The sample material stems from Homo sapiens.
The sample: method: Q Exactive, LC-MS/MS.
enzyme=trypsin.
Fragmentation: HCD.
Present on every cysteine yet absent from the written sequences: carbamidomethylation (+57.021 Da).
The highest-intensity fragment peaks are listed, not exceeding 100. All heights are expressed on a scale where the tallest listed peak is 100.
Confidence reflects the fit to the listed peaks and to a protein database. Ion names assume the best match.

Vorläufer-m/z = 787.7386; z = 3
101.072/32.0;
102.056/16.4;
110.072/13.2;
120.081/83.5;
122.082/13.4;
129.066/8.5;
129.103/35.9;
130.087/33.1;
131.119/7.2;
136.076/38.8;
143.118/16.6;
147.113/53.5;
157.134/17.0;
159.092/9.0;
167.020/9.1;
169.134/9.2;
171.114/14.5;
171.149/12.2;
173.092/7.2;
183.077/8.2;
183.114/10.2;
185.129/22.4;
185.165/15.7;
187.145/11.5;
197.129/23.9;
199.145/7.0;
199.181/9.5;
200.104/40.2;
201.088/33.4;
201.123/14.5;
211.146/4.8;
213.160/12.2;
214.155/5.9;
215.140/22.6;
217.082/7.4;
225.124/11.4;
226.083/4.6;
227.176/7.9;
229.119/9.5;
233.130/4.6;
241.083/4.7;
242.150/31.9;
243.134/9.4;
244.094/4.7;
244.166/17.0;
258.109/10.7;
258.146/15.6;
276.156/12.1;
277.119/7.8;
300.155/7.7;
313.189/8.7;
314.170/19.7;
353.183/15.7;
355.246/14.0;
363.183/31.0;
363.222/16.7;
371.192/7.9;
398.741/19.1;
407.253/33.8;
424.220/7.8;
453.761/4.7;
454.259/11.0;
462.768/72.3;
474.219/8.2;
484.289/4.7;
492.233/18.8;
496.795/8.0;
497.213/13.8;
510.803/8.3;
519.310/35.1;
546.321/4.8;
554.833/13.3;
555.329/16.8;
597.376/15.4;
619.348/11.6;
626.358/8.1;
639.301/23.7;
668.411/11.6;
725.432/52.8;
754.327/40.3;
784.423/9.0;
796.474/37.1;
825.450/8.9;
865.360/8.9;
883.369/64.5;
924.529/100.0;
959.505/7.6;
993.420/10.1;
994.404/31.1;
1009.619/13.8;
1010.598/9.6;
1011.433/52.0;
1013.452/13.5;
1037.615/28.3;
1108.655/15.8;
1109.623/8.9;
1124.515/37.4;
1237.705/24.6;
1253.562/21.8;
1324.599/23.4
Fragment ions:
* 147.113 = y1
* 276.156 = y2
* 363.183 = y3
* 492.233 = y4
* 639.301 = y5
* 754.327 = y6
* 883.369 = y7
* 1011.433 = y8
* 1124.515 = y9
* 1253.562 = y10
* 1324.599 = y11
* 199.145 = b2
* 355.246 = b3
* 484.289 = b4
* 597.376 = b5
* 725.432 = b6
* 363.222 = b6^2+
* 796.474 = b7
* 398.741 = b7^2+
* 924.529 = b8
* 462.768 = b8^2+
* 1037.615 = b9
* 519.310 = b9^2+
* 1108.655 = b10
* 554.833 = b10^2+
* 1237.705 = b11
* 619.348 = b11^2+
* 129.103 = y1-18
* 130.087 = y1-17
* 258.146 = y2-18
* 173.092 = y3-18^2+
* 474.219 = y4-18
* 865.360 = y7-18
* 993.420 = y8-18
* 994.404 = y8-17
* 497.213 = y8-18^2+
* 453.761 = b8-18^2+
* 454.259 = b8-17^2+
* 510.803 = b9-17^2+
* 546.321 = b10-17^2+
* 171.149 = a2
* 1009.619 = a9
* 157.134 = internal IA-28
* 183.077 = internal AE-18
* 185.129 = internal IA
* 200.104 = internal QA
* 201.088 = internal AE
* 214.155 = internal LQ-28
* 215.140 = internal EL-28
* 217.082 = internal ES
* 225.124 = internal EL-18
* 242.150 = internal LQ
* 243.134 = internal EL
* 258.109 = internal QE
* 277.119 = internal FE
* 313.189 = internal LQA
* 314.170 = internal IAE
* 353.183 = internal ELQ-18
* 371.192 = internal ELQ
* 101.072 = imm(Q)
* 102.056 = imm(E)
* 120.081 = imm(F)
Best candidate: VVRELQAQIAELQEDFESEK
Probability correct: 99%
PTMs: none; Precursor error: +3.4 ppm; Matched intensity: 77%; Bonds covered: 18 of 19; From protein: Myosin-10 (MYH10, P35580); Protein's organism: Homo sapiens; Measured neutral mass: 2360.194 Da; Residues the ladder does not order: none